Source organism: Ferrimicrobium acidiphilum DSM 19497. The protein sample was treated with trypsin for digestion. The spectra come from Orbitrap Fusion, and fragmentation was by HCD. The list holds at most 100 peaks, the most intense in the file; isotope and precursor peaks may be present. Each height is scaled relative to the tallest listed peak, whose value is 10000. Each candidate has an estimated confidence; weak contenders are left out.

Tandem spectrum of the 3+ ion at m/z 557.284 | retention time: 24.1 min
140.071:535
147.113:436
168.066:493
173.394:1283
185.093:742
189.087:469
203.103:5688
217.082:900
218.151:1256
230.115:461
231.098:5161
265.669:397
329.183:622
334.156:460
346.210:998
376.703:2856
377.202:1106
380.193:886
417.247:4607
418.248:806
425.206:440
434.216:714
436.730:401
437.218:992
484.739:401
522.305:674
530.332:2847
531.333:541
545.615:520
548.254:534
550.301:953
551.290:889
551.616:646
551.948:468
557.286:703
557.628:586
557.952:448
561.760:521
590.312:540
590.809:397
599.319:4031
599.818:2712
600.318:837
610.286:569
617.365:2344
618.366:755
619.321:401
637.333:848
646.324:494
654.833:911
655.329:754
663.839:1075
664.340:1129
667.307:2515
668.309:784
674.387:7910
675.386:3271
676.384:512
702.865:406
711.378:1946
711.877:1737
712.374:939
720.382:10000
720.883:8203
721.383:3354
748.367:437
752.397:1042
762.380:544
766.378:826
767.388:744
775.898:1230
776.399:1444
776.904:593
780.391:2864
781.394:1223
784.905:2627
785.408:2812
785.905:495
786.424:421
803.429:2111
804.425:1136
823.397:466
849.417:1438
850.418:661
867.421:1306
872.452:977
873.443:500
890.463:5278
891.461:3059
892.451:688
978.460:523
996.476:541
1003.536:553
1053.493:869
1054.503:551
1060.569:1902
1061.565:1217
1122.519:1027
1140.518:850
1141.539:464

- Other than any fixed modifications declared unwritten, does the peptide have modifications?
  Yes. Present: deamidation on Q2 and deamidation on Q4.

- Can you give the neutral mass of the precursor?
  In daltons, 1668.830, from (m/z − 1.00728) × 3.

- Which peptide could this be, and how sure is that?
  TQ[Deamidated]IQ[Deamidated]HGISEGSLAQAK
Chance of being right: 99%

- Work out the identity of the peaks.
  y14++ 720.382
y14++ isotope 720.883
y7+ 674.387
a2+ 203.103
y9+ 890.463
b2+ 231.098
y4+ 417.247
y12++ 599.319
y14++ 2nd isotope 721.383
y7+ isotope 675.386
y9+ isotope 891.461
b7+ 780.391
y5+ 530.332
y15++ isotope 785.408
y12++ isotope 599.818
y15++ 784.905
b6+ 667.307
y6+ 617.365
y8+ 803.429
y14-H2O++ 711.378
y11+ 1060.569
y14-H2O++ isotope 711.877
y15-H2O++ isotope 776.399
b8-H2O+ 849.417
b8+ 867.421
y2+ 218.151
y15-H2O++ 775.898
b7+ isotope 781.394
y11+ isotope 1061.565
y13++ isotope 664.340
y13++ 663.839
a7+ 752.397
b11-H2O+ 1122.519
y3+ 346.210
y9-NH3++ 437.218
y9-H2O+ 872.452
y14-H2O++ 2nd isotope 712.374
y13-H2O++ 654.833
internal-SE 217.082
internal-IQ[Deamidated]H 380.193
b10+ 1053.493
b11+ 1140.518
y12++ 2nd isotope 600.318
y4+ isotope 418.248
b6+ isotope 668.309
y6+ isotope 618.366
y13-H2O++ isotope 655.329
b8++ 434.216
precursor+++ 557.286
b8-H2O+ isotope 850.418
precursor-NH3+++ 551.616
y3-NH3+ 329.183
y15-H2O++ 2nd isotope 776.904
b5+ 610.286
b10+ isotope 1054.503
b15++ 762.380
y5+ isotope 531.333
b9+ 996.476
y12-H2O++ 590.312
b9-H2O+ 978.460
b11-H2O++ 561.760
y7+ 2nd isotope 676.384
y9-NH3+ 873.443
y15++ 2nd isotope 785.905
internal-SE-CO 189.087
precursor-NH3+++ isotope 551.948
b6++ 334.156
b8-H2O++ 425.206
y1+ 147.113
y9-H2O++ 436.730
y5++ 265.669
y12-H2O++ isotope 590.809

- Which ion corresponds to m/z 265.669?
  m/z 265.669 is assigned as y5++, that is, the last 5 residues (LAQAK), charge 2+.

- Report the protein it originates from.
  Serine/threonine phosphatase stp (stp2, A0A0D8FTE3), residues 356 to 371.

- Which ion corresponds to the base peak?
  The peak at m/z 720.382 is y14++: the last 14 residues (IQHGISEGSLAQAK), charge 2+.